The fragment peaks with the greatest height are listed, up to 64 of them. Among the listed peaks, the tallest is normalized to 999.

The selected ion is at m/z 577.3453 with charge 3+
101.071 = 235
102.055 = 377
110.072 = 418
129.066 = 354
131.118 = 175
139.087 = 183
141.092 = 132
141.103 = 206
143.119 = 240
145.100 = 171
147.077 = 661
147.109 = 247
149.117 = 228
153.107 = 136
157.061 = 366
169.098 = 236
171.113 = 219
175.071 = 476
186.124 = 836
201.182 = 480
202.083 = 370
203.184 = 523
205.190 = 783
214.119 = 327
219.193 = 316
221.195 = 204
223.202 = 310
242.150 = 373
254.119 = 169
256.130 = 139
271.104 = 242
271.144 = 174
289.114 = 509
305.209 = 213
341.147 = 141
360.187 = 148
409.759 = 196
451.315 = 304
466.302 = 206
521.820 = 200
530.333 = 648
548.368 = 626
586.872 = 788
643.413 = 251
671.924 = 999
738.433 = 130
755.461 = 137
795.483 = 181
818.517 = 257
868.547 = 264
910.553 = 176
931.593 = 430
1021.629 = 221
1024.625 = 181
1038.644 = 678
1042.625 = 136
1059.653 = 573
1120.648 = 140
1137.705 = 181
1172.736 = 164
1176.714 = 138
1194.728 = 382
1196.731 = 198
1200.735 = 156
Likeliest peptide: SSNVGLIQLNRPK[iTRAQ8plex] - 0.99
Mods: an iTRAQ 8-plex tag on K13
Theoretical neutral mass: 1729.0153 Da
Share of listed intensity explained: 42%
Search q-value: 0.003
Fragment ions: immonium Q = 101.071, a2+ = 147.077, b2-H2O+ = 157.061, b2+ = 175.071, b3-H2O+ = 271.104, b3+ = 289.114, intact tag = 305.209, y4++ = 409.759, y1+ = 451.315, y5++ = 466.302, y6-NH3++ = 521.820, y6++ = 530.333, y2+ = 548.368, y7++ = 586.872, y8++ = 643.413, y9++ = 671.924, y4+ = 818.517, y5+ = 931.593, y6-NH3+ = 1042.625, y6+ = 1059.653, y7+ = 1172.736

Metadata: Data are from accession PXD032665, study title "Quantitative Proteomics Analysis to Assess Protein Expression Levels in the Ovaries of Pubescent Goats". Organism of origin: Capra hircus. Recorded for this sample: strain: Anhui white goat; material: ovary; itraq mix: prepubertal and pubertal ovaries. The proteins underwent trypsin digestion. Measurements were performed with Q Exactive HF as the instrument.